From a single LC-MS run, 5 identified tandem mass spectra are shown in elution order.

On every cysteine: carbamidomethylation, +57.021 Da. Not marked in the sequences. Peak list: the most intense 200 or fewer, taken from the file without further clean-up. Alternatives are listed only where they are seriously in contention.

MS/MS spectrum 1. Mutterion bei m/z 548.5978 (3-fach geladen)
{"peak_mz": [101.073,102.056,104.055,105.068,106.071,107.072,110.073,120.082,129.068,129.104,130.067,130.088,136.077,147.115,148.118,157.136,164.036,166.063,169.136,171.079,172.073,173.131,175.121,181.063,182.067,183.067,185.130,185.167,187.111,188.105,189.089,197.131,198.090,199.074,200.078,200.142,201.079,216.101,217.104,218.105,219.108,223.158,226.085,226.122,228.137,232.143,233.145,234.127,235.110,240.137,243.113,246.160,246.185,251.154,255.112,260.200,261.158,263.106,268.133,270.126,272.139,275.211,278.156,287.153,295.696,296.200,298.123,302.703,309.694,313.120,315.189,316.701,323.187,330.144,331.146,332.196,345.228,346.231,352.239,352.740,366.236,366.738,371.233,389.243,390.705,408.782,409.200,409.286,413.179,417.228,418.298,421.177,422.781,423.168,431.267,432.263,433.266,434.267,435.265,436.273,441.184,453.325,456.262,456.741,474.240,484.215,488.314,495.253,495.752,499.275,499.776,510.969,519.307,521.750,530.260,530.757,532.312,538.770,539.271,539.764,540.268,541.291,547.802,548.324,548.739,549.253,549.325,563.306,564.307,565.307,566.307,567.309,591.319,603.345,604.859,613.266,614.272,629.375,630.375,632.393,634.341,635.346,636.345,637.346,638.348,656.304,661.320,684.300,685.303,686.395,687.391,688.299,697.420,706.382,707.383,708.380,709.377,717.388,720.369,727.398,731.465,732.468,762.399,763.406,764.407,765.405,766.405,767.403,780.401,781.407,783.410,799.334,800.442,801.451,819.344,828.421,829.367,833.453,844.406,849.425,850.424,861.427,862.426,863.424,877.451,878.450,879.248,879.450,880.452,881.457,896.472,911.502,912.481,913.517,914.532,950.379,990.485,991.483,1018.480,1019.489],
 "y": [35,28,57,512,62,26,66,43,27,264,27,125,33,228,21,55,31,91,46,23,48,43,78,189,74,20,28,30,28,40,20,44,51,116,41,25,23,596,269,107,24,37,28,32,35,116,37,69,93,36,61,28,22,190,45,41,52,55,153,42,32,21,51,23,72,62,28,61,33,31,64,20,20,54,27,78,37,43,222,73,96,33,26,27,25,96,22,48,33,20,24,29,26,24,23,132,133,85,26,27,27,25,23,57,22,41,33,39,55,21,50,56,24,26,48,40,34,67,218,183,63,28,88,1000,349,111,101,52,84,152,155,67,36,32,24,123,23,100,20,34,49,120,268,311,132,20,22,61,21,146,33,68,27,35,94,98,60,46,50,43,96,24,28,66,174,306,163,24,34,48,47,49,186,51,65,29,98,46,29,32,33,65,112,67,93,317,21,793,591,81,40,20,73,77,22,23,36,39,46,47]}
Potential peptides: {"DRPDEADQNDVELK": 0.90}
Assignments: y1-H2O = 129.104; y1 = 147.115; y1-NH3 = 130.088; b5 = 613.266; b6 = 684.300; b7 = 799.334; y6 = 717.388; b2-NH3 = 255.112; y2 = 260.200; imm(Q) = 101.073; y4 = 488.314; y5 = 603.345; b2 = 272.139; y7-NH3 = 828.421; imm(E) = 102.056; y3 = 389.243; y3-H2O = 371.233; b5 isotope = 614.272; y1 isotope = 148.118; b6 isotope = 685.303; a6 = 656.304
Likely co-fragmented peptide: IHGKPVVINGPTVANK/3 at m/z 548.67, with b2 = 251.154; y2 = 261.158; y3 = 332.196; y4 = 431.267; b4 = 436.273; b6 = 632.393; y7 = 686.395; b7 = 731.465; y8 = 800.442; y9 = 913.517

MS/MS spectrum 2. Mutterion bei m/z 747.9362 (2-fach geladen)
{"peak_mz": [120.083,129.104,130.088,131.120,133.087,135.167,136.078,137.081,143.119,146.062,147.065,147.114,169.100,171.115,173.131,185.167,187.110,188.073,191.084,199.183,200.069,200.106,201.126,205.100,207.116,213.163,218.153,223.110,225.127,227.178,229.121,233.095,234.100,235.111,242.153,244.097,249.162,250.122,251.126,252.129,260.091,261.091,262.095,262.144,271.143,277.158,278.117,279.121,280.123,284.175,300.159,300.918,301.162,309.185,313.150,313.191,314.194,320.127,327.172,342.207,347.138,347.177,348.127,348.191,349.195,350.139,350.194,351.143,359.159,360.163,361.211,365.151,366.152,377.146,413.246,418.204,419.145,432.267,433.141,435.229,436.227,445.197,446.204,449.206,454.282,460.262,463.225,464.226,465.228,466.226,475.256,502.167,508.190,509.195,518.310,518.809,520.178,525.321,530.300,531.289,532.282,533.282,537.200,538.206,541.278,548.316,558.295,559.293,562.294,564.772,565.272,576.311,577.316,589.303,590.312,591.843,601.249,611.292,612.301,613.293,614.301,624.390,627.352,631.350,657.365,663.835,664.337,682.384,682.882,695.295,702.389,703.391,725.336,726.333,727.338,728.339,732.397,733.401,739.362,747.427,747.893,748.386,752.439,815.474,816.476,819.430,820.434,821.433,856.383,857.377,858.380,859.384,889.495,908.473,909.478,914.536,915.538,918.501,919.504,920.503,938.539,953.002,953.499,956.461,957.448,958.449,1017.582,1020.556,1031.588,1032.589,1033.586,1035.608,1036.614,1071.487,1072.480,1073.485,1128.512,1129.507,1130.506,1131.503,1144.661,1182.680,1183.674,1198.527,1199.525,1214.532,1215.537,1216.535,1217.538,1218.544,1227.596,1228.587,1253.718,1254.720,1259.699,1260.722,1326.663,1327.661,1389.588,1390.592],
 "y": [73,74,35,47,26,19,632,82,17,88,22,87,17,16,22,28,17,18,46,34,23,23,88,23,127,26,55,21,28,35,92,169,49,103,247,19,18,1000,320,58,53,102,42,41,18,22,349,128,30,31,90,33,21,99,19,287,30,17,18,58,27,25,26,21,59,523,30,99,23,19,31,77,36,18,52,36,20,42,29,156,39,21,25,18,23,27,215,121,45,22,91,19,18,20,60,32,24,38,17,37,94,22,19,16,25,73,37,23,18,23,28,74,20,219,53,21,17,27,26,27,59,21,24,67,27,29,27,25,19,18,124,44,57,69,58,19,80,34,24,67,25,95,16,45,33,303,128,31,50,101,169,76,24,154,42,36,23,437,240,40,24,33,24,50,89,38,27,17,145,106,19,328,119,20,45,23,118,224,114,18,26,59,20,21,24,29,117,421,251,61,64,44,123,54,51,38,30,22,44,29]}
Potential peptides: {"IQAFPSNIVAGIHK": 0.90}
Assignments: y10 = 1035.608; b3 = 313.191; b2 = 242.153; y12 = 1253.718; y10 isotope = 1036.614; y1 = 147.114; y1-H2O = 129.104; imm(F) = 120.083; y10 2+ = 518.310; y11 = 1182.680; y12 isotope = 1254.720; a4 = 432.267; y5 = 525.321; y1-NH3 = 130.088; y10 2+ isotope = 518.809; y2 = 284.175; b3 isotope = 314.194; b2-NH3 = 225.127; b4 = 460.262; y13-H2O 2+ = 682.384; y4 = 454.282; y11 2+ = 591.843; y6 = 624.390; y11 isotope = 1183.674; y13-H2O 2+ isotope = 682.882
Likely co-fragmented peptide: YADLIVSTGVNVDK/2 at m/z 747.41, with b2 = 235.111; y2 = 262.144; b3 = 350.139; y3 = 361.211; b4 = 463.225; y4 = 475.256; b5 = 576.311; y6 = 631.350; y7 = 732.397; y8 = 819.430; y9 = 918.501; y10 = 1031.588; y12 = 1259.699

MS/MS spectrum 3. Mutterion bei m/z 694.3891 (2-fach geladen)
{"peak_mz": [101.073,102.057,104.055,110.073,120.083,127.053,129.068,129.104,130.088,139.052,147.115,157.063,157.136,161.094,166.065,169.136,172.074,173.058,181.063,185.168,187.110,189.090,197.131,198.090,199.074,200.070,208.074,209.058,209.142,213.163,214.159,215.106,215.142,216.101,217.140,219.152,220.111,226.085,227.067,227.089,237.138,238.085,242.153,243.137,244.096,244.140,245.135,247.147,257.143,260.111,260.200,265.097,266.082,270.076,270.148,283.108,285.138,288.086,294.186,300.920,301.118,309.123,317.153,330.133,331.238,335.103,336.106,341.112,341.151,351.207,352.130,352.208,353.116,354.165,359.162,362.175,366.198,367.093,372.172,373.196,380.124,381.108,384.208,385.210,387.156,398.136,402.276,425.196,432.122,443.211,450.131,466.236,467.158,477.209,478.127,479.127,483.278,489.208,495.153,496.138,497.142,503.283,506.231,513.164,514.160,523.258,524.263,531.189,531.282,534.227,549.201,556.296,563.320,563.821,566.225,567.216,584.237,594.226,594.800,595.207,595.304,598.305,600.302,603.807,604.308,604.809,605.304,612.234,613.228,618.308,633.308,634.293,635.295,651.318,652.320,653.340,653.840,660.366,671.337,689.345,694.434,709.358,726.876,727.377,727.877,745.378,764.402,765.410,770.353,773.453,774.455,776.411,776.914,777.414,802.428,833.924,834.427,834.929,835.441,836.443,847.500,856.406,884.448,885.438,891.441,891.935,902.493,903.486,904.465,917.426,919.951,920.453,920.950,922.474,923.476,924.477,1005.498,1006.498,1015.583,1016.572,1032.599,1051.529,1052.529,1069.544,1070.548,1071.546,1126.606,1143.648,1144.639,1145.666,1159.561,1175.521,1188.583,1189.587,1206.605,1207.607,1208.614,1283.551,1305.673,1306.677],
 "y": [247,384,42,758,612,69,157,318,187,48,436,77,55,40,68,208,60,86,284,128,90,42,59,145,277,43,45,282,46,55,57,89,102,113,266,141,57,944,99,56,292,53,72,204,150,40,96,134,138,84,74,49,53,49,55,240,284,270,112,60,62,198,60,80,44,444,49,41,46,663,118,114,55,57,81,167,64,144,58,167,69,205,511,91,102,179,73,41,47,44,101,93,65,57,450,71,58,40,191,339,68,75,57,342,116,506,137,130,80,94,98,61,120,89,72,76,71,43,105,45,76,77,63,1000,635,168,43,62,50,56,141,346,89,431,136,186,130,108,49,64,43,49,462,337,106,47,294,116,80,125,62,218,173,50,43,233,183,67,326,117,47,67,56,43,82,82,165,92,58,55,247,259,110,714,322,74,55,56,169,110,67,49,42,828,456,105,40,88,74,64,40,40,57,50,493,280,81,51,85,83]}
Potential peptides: {"LMQLEIEEAALK": 0.90}
Assignments: y1 = 147.115; imm(E) = 102.057; y1-H2O = 129.104; a2 = 217.140; imm(Q) = 101.073; y1-NH3 = 130.088; y9 = 1015.583; b3 = 373.196; y8 = 902.493; y7 = 773.453; y10-H2O 2+ = 563.320; y6 = 660.366; b2 = 245.135; y10-H2O 2+ isotope = 563.821; y10 = 1143.648; b5-NH3 = 598.305; y2 = 260.200; y4 = 402.276; y7 isotope = 774.455; y3 = 331.238; imm(M) = 104.055; y10-NH3 = 1126.606
Likely co-fragmented peptide: ENGDDVFVHFSAIQGDGFK/3 at m/z 694.67, with b2 = 244.096; y2 = 294.186; b3 = 301.118; y3 = 351.207; y4 = 466.236; y5 = 523.258; y6 = 651.318; y7 = 764.402; y8 = 835.441; y9 = 922.474; y10 = 1069.544; y11 = 1206.605; y12 = 1305.673

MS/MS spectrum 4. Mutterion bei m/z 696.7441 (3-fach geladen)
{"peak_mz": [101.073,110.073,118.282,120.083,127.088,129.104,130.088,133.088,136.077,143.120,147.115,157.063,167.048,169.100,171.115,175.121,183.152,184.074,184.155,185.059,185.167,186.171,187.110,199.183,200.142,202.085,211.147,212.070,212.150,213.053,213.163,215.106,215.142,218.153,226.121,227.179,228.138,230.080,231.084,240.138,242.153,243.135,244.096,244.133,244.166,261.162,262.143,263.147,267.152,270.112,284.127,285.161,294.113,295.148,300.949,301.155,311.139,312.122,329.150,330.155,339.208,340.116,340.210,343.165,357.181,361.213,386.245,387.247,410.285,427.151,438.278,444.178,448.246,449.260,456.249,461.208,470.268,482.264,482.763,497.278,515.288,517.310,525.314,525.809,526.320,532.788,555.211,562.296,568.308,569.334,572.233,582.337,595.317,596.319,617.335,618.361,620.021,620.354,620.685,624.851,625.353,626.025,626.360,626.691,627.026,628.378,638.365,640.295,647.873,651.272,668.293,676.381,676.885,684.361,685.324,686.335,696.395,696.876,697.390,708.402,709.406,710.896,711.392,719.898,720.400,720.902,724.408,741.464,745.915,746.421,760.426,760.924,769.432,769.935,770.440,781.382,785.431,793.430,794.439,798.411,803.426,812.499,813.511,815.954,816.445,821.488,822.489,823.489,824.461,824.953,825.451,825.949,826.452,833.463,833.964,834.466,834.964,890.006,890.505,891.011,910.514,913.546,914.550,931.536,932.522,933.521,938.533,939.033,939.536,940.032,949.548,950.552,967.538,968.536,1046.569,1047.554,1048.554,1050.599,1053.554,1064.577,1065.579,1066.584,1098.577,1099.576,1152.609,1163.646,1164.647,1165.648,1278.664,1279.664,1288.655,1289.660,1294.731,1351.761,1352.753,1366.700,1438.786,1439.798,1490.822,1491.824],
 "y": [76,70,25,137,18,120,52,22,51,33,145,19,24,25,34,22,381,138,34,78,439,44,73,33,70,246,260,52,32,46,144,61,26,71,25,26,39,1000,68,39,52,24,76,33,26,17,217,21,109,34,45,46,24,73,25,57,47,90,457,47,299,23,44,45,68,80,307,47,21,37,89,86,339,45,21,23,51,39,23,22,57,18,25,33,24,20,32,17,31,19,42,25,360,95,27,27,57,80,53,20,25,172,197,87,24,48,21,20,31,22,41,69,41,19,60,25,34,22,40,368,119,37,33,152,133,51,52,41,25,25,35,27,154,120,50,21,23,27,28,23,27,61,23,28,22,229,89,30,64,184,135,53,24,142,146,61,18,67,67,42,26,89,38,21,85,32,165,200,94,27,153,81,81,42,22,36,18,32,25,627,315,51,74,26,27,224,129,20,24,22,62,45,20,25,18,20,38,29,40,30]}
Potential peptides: {"VIPLQVSGPFHTALLEPAAK": 0.99}
Assignments: a2 = 185.167; y4 = 386.245; PLQ internal = 339.208; y18 2+ isotope = 939.033; y18 3+ isotope = 626.360; y16-NH3 2+ = 824.953; y18 3+ = 626.025; y18 2+ = 938.533; y15 2+ = 769.432; y14 2+ = 719.898; y16 2+ isotope = 833.964; y1 = 147.115; b2 = 213.163; y16 2+ = 833.463; imm(F) = 120.083; y16-NH3 2+ isotope = 825.451; y14 2+ isotope = 720.400; y1-H2O = 129.104; y15 2+ isotope = 769.935; y18 2+ 2nd isotope = 939.536; y9 = 913.546; PLQV internal = 438.278; y18 3+ 2nd isotope = 626.691; imm(Q) = 101.073; y2 = 218.153; imm(H) = 110.073; y2-H2O = 200.142; y13 2+ = 676.381; y17 2+ isotope = 890.505; y17 2+ = 890.006; y16-H2O 2+ = 824.461; y8 = 812.499; y16 2+ 2nd isotope = 834.466; y5 = 515.288; y16-NH3 2+ 2nd isotope = 825.949; y1-NH3 = 130.088; y14 2+ 2nd isotope = 720.902; y15 2+ 2nd isotope = 770.440; y6 = 628.378; y4 isotope = 387.247; PLQ internal isotope = 340.210; a2 isotope = 186.171; y17 2+ 2nd isotope = 891.011; y7 = 741.464; y13 2+ isotope = 676.885; PAA internal = 240.138; y14 = 1438.786; y9 isotope = 914.550; y14-H2O 2+ = 710.896; y15-H2O 2+ = 760.426; VSG internal = 244.133; y10 2+ = 525.809; y14-H2O 2+ isotope = 711.392; y10 = 1050.599; y12 2+ = 647.873; y14 isotope = 1439.798; y15-H2O 2+ isotope = 760.924; y18 2+ 3rd isotope = 940.032; y13 = 1351.761; VSG-H2O internal = 226.121; PLQVS internal = 525.314; PLQVSG internal = 582.337; y18 3+ 3rd isotope = 627.026; y16-NH3 2+ 3rd isotope = 826.452; y5-H2O = 497.278; y12 = 1294.731; y13 isotope = 1352.753; y16 2+ 3rd isotope = 834.964
Likely co-fragmented peptide: NDVDQLLFSVDK/2 at m/z 696.86, with b2 = 230.080; y2 = 262.143; b3 = 329.150; y3 = 361.213; b4 = 444.178; y4 = 448.246; y5 = 595.317; b6 = 685.324; y6 = 708.402; b7 = 798.411; y7 = 821.488; y8 = 949.548; y9 = 1064.577; y10 = 1163.646

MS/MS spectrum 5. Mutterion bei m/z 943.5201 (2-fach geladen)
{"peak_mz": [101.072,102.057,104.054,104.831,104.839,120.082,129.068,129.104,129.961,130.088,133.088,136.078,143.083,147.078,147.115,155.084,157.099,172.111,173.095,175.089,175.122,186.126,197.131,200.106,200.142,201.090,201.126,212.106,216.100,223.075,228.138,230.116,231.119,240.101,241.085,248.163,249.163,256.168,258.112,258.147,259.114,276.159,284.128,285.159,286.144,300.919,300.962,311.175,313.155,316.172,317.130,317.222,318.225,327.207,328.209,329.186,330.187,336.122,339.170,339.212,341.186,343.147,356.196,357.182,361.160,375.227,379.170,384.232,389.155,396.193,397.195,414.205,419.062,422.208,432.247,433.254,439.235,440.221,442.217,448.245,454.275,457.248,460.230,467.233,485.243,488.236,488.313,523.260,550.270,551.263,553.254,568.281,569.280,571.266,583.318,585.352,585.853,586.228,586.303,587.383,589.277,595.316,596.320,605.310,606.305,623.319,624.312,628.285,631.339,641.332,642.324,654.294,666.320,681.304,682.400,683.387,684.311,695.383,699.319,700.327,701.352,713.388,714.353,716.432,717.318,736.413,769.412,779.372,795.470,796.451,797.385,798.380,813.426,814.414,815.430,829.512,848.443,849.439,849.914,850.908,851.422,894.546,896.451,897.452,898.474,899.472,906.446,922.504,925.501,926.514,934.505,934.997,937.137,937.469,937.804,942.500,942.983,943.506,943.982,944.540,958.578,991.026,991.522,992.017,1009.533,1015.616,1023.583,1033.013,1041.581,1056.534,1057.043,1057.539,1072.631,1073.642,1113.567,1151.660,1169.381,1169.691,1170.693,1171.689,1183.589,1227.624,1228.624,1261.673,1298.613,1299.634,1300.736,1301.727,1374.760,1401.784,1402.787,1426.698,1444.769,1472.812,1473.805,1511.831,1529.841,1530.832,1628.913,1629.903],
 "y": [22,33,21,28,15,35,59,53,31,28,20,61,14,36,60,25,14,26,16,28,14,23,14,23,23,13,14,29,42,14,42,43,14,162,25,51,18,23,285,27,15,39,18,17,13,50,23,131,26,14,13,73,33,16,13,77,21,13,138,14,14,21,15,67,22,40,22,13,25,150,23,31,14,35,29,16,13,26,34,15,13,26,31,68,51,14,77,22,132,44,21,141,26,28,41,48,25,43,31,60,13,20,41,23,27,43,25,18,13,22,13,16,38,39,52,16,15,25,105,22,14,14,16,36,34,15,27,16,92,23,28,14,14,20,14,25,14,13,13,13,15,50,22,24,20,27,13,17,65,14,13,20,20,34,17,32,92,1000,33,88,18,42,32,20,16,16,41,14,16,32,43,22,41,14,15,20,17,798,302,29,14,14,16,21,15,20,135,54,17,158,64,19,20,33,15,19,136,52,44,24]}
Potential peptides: {"EQVGATMPGSVLEVLVEK": 0.90}
Assignments: precursor 2+ = 943.506; y11 = 1169.691; y11 isotope = 1170.693; b2 = 258.112; b2-H2O = 240.101; y13 = 1401.784; b4-H2O = 396.193; b6-H2O = 568.281; b3-H2O = 339.170; y15 = 1529.841; y12 = 1300.736; b7-H2O = 699.319; y4 = 488.313; a3 = 329.186; b5-H2O = 467.233; b3 = 357.182; y13 isotope = 1402.787; y1 = 147.115; y5 = 587.383; GA internal = 129.068; y1-H2O = 129.104; y15 isotope = 1530.832; b5 = 485.243; y11 2+ = 585.352; y16 = 1628.913; a2 = 230.116; QV internal = 228.138; y10 = 1072.631; PGSVLE internal = 583.318; y3 = 375.227; y2 = 276.159; y6 = 716.432; y14 = 1472.812; a1 = 102.057; b4 = 414.205; y11 2nd isotope = 1171.689; y1-NH3 = 130.088; y2-H2O = 258.147; b6-H2O isotope = 569.280; a5 = 457.248; y7 = 829.512; b2-NH3 = 241.085; y11 2+ isotope = 585.853; PG internal = 155.084; y16 isotope = 1629.903; b4-H2O isotope = 397.195; QV-CO internal = 200.142; b7-H2O isotope = 700.327; GATM internal = 361.160; imm(Q) = 101.072; imm(M) = 104.054; a3 isotope = 330.187; b13 = 1299.634; precursor-NH3 2+ = 934.997; y15-H2O = 1511.831; QVG internal = 285.159; AT internal = 173.095; y9 = 1015.616; y14 isotope = 1473.805; b2 isotope = 259.114; QVGA internal = 356.196; y10 isotope = 1073.642; VG internal = 157.099; a2 isotope = 231.119; PGSV internal = 341.186; precursor-H2O 2+ = 934.505; PGSVL internal = 454.275

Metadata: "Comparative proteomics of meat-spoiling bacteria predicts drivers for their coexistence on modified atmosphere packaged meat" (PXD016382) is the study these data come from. Sample conditions: material: bacterial cells; medium: meat simulation medium; time: exponential growth phase. The enzyme used for digestion was trypsin. Data were collected with HCD fragmentation on Q Exactive HF-X.